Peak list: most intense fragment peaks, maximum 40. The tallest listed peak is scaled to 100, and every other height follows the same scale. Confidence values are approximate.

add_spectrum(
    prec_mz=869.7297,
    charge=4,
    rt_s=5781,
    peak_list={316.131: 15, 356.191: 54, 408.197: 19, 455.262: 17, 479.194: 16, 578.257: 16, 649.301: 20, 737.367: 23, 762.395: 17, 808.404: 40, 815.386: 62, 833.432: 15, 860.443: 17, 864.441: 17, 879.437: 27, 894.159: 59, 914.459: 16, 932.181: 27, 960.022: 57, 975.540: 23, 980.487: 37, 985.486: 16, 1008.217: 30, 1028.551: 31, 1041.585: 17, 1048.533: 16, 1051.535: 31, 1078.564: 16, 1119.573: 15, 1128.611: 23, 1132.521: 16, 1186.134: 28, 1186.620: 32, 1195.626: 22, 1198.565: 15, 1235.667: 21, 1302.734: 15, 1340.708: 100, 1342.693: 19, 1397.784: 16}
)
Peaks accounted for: y7 815.386 | y7(2+) 408.197 | y8 +V 914.459 | y9 +A 985.486 | y11 +PL 1195.626 | y15(2+) 833.432 | y17(2+) +PR 960.022 | y18(2+) +H 1028.551 | y20(2+) +SL 1128.611 | y21(2+) +D 1186.134 | y22(2+) +V 1235.667 | y24(2+) +PI 1340.708 | y24(3+) 894.159 | b3 +NIQ 356.191 | b4 +V 455.262
Proposed peptides:
- NIQVVELPIVDSLHPRPPYLPLAVPEDLADR	90%
Molecular formula: C159H255N41O46
Mass error: +0.6 ppm
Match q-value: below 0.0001
Protein's organism: Mus musculus

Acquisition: Sample source (organism): Mus musculus. Experimental condition: strain: C57BL/6; material: jejunum enterocytes. Cleaved with trypsin. Ions fragmented via HCD.